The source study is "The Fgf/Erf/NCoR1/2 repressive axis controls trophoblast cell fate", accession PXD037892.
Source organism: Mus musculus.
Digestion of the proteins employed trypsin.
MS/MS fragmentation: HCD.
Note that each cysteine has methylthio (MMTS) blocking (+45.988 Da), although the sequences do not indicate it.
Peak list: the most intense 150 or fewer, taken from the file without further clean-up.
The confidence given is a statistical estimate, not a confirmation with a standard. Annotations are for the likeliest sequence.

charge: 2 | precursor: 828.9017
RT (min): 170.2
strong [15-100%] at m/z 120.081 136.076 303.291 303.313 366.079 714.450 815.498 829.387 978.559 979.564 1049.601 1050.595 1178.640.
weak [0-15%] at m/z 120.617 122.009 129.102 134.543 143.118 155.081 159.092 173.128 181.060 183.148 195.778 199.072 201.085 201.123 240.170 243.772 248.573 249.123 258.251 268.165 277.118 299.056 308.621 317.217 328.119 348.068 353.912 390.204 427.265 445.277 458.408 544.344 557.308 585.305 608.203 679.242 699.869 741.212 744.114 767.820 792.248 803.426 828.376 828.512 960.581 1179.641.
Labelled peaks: {"317.217": "y3+", "445.277": "y4+", "544.344": "y5+", "714.450": "y7+", "815.498": "y8+", "978.559": "y9+", "1049.601": "y10+", "1178.640": "y11+", "366.079": "b3+", "608.203": "b5+", "679.242": "b6+", "129.102": "y1-H2O+", "427.265": "y4-H2O+", "199.072": "b2-H2O+", "348.068": "b3-H2O+", "201.085": "internal-EA", "136.076": "immonium Y", "979.564": "y9+ iso1", "1050.595": "y10+ iso1", "1179.641": "y11+ iso1"}
Candidate sequences: {"ESCLEAYTGIVQGLK": "99%"}
Molecular formula: C71H117N17O24S2 | Calculated monoisotopic mass: 1655.7899 Da | Cleavages seen: 9 of 14 | Source protein: Importin subunit beta-1 (Kpnb1, P70168) | Position in protein: 763-777 | Taxon: Mus musculus | Precursor neutral mass: 1655.789 Da